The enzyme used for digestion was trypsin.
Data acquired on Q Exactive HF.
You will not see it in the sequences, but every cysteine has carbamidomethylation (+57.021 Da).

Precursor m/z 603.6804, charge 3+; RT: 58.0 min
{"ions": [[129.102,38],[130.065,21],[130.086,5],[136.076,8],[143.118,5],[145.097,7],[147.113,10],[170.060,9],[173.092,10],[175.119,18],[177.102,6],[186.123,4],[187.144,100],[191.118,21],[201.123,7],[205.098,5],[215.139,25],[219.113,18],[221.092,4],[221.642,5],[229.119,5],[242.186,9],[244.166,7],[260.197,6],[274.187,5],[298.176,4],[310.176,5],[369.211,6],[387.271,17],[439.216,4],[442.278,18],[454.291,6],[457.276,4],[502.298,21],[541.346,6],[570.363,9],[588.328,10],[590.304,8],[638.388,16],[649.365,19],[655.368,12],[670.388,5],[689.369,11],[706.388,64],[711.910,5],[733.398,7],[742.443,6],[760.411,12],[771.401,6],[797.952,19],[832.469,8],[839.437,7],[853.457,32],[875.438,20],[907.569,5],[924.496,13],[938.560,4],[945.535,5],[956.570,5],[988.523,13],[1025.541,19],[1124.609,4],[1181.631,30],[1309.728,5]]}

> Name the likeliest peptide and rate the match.
TLTALKGVTAFGFDLVR [0.99]

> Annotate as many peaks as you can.
175.119 is y(1) +R, 274.187 is y(2) +V, 387.271 is y(3) +L, 502.298 is y(4) +D, 649.365 is y(5) +F, 706.388 is y(6) +G, 853.457 is y(7) +F, 924.496 is y(8) +A, 1025.541 is y(9) +T, 1124.609 is y(10) +V, 1181.631 is y(11) +G, 1309.728 is y(12) +K, 655.368 is y(12)(2+), 711.910 is y(13)(2+) +L, 797.952 is y(15)(2+) +TA, 215.139 is b(2) +TL, 956.570 is b(10), 298.176 is b(3)-18, 369.211 is b(4)-18, 938.560 is b(10)-18, 187.144 is a(2), 145.097 is int(TA-28), 173.092 is int(TA), 177.102 is int(FG-28), 186.123 is int(KG), 201.123 is int(VT), 205.098 is int(FG), 229.119 is int(DL), 242.186 is int(LK)
Probable second peptide in the scan: AFLDATGGLWR (2+, m/z 603.82): 219.113 is b(2), 588.328 is y(5), 689.369 is y(6), 760.411 is y(7), 875.438 is y(8), 988.523 is y(9)